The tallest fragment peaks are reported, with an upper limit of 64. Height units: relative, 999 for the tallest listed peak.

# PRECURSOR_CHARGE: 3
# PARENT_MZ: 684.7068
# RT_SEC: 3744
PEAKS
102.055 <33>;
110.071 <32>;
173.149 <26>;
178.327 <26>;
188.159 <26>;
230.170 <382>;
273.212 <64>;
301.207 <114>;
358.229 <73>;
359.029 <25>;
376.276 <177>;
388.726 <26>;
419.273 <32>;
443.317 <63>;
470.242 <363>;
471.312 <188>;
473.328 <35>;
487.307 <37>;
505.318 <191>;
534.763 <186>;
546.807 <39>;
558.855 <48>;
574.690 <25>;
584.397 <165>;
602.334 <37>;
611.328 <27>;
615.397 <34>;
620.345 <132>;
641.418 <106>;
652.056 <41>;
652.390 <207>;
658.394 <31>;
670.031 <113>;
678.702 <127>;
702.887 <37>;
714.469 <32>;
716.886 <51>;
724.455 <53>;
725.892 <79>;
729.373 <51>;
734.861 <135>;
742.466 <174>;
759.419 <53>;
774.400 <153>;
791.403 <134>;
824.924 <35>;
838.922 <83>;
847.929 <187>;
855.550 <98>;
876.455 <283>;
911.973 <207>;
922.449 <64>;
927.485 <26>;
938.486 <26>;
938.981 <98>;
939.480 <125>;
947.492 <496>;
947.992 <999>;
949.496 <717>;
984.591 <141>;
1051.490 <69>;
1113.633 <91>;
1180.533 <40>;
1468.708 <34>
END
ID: [+229.1629]-AGLLGTLEEM[+31.9898]RDEK[+229.1629] (90%)
Formula: C81[13C]8H152N20[15N]2O30S
Theoretical neutral mass: 2051.0975 Da
Precursor error: +0.5 ppm
From protein: Myosin-4 (Myh4, Q5SX39)
Taxon: Mus musculus
Identified fragments: 102.06 = E immonium, 230.17 = tag ion, 273.21 = a1, 301.21 = b1, 358.23 = b2, 376.28 = y1, 388.73 = y4^2, 443.32 = a3, 470.24 = y5^2, 471.31 = b3, 487.31 = y2-18, 505.32 = y2, 534.76 = y6^2, 584.40 = b4, 602.33 = y3-18, 620.35 = y3, 641.42 = b5, 678.70 = prec-18^3, 714.47 = a6, 716.89 = b11^2, 724.46 = b6-18, 734.86 = y10^2, 742.47 = b6, 759.42 = y4-17, 774.40 = b12^2, 791.40 = y11^2, 838.92 = b13^2, 855.55 = b7, 876.46 = y13^2, 922.45 = y5-17, 939.48 = y5, 984.59 = b8, 1051.49 = y6-17, 1113.63 = b9, 1180.53 = y7-17, 1468.71 = y10

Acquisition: Sample: Mus musculus. The proteins underwent trypsin digestion. Note that the instrument was Orbitrap Fusion Lumos.